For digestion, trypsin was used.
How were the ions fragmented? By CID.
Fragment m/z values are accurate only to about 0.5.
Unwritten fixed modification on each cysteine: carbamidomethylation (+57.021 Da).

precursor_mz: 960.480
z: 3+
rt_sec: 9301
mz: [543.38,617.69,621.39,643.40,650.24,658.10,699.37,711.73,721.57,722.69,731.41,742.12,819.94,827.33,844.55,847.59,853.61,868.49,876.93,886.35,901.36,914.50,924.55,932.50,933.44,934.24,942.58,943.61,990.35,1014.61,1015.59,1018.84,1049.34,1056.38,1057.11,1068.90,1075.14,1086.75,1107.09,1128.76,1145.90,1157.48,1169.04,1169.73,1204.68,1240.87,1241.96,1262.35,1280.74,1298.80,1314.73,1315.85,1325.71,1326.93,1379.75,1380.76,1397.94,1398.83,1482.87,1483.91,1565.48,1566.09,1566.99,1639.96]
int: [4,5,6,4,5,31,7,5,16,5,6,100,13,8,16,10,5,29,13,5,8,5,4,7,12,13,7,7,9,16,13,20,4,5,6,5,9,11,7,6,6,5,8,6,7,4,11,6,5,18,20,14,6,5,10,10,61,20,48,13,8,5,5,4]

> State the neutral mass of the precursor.
2878.418 Da, where the mass equals 3 times (m/z − 1.00728).

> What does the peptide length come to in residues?
It has 27 residues.

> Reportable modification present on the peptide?
Nope.

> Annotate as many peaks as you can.
721.57 [y6]; 868.49 [y7 +F]; 1086.75 [y9 +AF]; 1314.73 [y11 +PM]; 658.10 [y11^2]; 1482.87 [y13 +PA]; 742.12 [y13^2]; 819.94 [y15^2 +GV]; 876.93 [y16^2 +L]; 990.35 [y18^2 +IN]; 1018.84 [y19^2 +G]; 1075.14 [y20^2 +L]; 1169.04 [y22^2 +GM]; 1204.68 [y23^2 +A]; 1262.35 [y24^2 +D]; 543.38 [b5]; 731.41 [b7 +GM]; 844.55 [b8 +L]; 901.36 [b9 +G]; 1014.61 [b10 +I]; 1241.96 [b12 +NL]; 1298.80 [b13 +G]; 650.24 [b13^2]; 1397.94 [b14 +V]; 1566.09 [b16 +PA]; 1280.74 [b13-H2O]; 1379.75 [b14-H2O]; 933.44 [b19^2 or y17^2]; 722.69 [y6 iso1]; 1315.85 [y11 iso1]; 1380.76 [b14-H2O iso1]; 1398.83 [b14 iso1]; 1483.91 [y13 iso1]; 1566.99 [b16 iso1]

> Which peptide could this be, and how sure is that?
- ENIDAGMLGINLGVPAPMAFFPFSGWK [0.99]

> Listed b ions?
b5, b7, b8, b9, b10, b12, b13, b14 and b16.

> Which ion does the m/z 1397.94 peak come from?
That peak, m/z 1397.94, is b14: the first 14 residues (ENIDAGMLGINLGV), charge 1+.

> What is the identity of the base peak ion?
You are looking at y13^2 at m/z 742.12, which corresponds to the last 13 residues (PAPMAFFPFSGWK), charge 2+.